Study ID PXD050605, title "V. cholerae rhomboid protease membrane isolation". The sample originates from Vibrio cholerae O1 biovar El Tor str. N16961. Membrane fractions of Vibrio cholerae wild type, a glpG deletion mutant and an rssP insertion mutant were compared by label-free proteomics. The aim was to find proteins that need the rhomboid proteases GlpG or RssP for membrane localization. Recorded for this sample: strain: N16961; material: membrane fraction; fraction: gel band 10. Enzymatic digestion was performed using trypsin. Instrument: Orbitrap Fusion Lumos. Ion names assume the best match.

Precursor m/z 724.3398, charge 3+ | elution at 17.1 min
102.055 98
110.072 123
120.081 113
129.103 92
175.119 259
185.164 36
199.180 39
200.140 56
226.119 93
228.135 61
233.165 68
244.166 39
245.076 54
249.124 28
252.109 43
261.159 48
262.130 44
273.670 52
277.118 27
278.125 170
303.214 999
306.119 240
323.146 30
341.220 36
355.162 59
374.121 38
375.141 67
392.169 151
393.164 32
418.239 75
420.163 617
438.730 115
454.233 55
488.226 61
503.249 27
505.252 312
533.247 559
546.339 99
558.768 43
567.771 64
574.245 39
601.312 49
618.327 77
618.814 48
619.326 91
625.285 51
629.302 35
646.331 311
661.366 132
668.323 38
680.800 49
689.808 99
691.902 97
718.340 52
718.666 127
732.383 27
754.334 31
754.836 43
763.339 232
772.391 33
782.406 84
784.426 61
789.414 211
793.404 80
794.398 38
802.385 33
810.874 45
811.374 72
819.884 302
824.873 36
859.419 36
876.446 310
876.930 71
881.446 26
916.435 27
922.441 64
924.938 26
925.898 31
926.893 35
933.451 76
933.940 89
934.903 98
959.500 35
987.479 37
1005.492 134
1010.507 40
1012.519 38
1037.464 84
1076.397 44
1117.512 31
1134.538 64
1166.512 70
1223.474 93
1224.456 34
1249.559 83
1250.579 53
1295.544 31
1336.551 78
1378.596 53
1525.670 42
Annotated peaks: 175.119 = y1 +R, 303.214 = y2 +K, 418.239 = y3 +D, 546.339 = y4 +K, 273.670 = y4++, 661.366 = y5 +D, 789.414 = y6 +Q, 876.446 = y7 +S, 438.730 = y7++, 1005.492 = y8 +E, 503.249 = y8++, 1134.538 = y9 +E, 567.771 = y9++, 1249.559 = y10 +D, 625.285 = y10++, 1378.596 = y11 +E, 689.808 = y11++, 1525.670 = y12 +F, 763.339 = y12++, 819.884 = y13++ +L, 933.451 = y15++ +NI, 668.323 = y16+++ +H, 306.119 = b3 +[Gln->pyro-Glu]-QGH, 420.163 = b4 +N, 533.247 = b5 +I, 646.331 = b6 +L, 793.404 = b7 +F, 922.441 = b8 +E, 1037.464 = b9 +D, 1166.512 = b10 +E, 1295.544 = b11 +E, 934.903 = b16++, 772.391 = y6-NH3, 859.419 = y7-NH3, 987.479 = y8-H2O, 1117.512 = y9-NH3, 558.768 = y9-H2O++, 680.800 = y11-H2O++, 754.334 = y12-H2O++, 754.836 = y12-NH3++, 810.874 = y13-H2O++, 811.374 = y13-NH3++, 924.938 = y15-NH3++, 629.302 = b6-NH3, 925.898 = b16-H2O++, 278.125 = a3, 392.169 = a4, 505.252 = a5, 718.340 = prec-H2O+++, 718.666 = prec-NH3+++, 200.140 = int. NI-CO, 228.135 = int. NI, 233.165 = int. LF-CO, 245.076 = int. ED, 249.124 = int. FE-CO, 252.109 = int. HN, 261.159 = int. LF, 277.118 = int. FE, 341.220 = int. NIL, 374.121 = int. EDE, 102.055 = immonium E, 110.072 = immonium H, 120.081 = immonium F
Call: [Gln->pyro-Glu]-QGHNILFEDEESQDKDKR [very strong]
PTMs: cyclisation to pyroglutamate on the N-terminus; Formula: C91H139N27O35; Calculated monoisotopic mass: 2169.9927 Da; Mass error: +2.2 ppm; Matched intensity: 80%; Species: Vibrio cholerae; Neutral mass: 2169.998 Da